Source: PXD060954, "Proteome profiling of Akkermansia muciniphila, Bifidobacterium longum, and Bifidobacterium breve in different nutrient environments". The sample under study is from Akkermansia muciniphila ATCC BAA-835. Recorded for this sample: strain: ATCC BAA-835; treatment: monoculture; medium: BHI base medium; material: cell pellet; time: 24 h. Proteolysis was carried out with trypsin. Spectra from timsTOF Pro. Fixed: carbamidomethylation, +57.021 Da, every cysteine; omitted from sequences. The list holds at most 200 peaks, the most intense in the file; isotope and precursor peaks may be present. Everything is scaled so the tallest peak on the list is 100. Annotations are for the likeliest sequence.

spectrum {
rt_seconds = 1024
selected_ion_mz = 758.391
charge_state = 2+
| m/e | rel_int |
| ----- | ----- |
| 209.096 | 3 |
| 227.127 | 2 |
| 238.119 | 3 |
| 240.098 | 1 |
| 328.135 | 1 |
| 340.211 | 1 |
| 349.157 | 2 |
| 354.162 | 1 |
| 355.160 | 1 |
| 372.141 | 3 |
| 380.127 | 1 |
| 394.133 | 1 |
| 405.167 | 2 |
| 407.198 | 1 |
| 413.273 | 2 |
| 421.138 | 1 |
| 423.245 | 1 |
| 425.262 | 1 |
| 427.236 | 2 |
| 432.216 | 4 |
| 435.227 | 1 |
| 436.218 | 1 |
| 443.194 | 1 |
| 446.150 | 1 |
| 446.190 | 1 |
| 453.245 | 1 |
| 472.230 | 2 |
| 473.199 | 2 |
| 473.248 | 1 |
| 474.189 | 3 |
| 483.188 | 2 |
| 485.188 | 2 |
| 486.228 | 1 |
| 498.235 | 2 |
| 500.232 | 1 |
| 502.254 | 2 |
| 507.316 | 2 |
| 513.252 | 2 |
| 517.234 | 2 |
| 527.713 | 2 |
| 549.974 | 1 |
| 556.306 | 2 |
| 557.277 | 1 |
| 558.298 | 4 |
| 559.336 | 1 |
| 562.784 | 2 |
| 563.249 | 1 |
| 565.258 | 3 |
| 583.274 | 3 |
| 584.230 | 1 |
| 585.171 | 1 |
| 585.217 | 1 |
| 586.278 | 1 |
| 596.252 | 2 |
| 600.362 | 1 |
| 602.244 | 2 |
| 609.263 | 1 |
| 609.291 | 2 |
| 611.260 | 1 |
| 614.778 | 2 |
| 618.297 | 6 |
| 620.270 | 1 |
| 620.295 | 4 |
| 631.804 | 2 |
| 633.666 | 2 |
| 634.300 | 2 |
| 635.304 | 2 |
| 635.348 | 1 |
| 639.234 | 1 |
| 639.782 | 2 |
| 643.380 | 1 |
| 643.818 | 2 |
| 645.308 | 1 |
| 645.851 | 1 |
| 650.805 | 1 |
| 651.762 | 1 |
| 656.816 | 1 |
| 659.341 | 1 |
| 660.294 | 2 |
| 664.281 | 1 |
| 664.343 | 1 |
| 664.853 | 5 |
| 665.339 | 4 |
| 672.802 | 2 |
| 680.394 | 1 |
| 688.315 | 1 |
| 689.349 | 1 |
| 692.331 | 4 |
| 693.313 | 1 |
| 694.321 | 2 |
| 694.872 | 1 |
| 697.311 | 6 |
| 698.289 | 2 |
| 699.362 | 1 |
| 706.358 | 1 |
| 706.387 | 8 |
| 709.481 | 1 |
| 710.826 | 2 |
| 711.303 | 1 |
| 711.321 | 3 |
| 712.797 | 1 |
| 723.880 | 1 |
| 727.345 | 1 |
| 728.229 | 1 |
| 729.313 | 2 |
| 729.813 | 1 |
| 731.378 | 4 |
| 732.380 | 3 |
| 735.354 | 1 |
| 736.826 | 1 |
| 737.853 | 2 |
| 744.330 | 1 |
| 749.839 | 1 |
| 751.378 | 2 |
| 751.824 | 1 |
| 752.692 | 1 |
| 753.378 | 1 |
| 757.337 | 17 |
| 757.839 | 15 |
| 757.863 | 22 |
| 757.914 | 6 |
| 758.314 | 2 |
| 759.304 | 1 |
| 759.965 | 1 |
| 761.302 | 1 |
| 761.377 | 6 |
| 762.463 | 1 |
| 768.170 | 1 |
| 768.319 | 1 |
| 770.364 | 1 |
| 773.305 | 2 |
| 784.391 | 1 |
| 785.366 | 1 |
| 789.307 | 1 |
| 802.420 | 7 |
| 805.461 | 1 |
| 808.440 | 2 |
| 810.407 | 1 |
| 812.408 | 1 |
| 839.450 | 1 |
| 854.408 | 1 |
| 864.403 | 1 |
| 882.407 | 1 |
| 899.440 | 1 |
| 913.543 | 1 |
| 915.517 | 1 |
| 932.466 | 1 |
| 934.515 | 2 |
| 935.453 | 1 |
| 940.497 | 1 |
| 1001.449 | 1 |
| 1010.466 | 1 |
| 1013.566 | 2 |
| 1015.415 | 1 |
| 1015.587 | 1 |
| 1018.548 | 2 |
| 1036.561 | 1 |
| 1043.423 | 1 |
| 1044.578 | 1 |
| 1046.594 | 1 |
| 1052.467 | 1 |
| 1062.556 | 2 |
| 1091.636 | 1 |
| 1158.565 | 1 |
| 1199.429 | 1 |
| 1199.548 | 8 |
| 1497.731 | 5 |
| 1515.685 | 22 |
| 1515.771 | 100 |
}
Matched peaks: -
Best match: no reliable match